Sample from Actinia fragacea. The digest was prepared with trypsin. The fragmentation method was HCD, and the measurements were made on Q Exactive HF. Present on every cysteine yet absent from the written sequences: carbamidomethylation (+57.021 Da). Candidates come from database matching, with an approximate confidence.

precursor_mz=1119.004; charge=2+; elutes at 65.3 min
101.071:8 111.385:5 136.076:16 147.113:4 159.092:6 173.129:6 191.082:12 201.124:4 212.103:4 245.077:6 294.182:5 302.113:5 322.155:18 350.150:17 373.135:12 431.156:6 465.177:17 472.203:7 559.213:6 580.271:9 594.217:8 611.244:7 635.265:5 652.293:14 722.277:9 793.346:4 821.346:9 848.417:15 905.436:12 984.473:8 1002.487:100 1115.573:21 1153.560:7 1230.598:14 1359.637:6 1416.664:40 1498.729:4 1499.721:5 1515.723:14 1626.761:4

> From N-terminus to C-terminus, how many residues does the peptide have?
The peptide is 19 residues long.

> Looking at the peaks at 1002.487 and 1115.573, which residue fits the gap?
Observed difference: 113.086. Matching residue: leucine or isoleucine (L/I). Residue mass: 113.084.

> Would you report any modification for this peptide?
Modifications to report: none.

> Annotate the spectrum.
147.113: y1+, 294.182: y2+, 652.293: y5+, 848.417: y7+, 905.436: y8+, 1002.487: y9+, 1115.573: y10+, 1230.598: y11+, 1359.637: y12+, 1416.664: y13+, 1515.723: y14+, 350.150: b2+, 465.177: b3+, 594.217: b4+, 722.277: b5+, 821.346: b6+, 635.265: y5-NH3+, 984.473: y9-H2O+, 1626.761: y15-NH3+, 322.155: a2+, 793.346: a6+, 245.077: int(DE), 302.113: int(WD), 373.135: int(DEQ), 431.156: int(WDE), 472.203: int(DEQV), 559.213: int(WDEQ), 580.271: int(PGPVND), 101.071: imm Q, 136.076: imm Y, 159.092: imm W

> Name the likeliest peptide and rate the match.
YWDEQVGEDLPGPVNDEFK, 99%

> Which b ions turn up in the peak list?
b2, b3, b4, b5 and b6.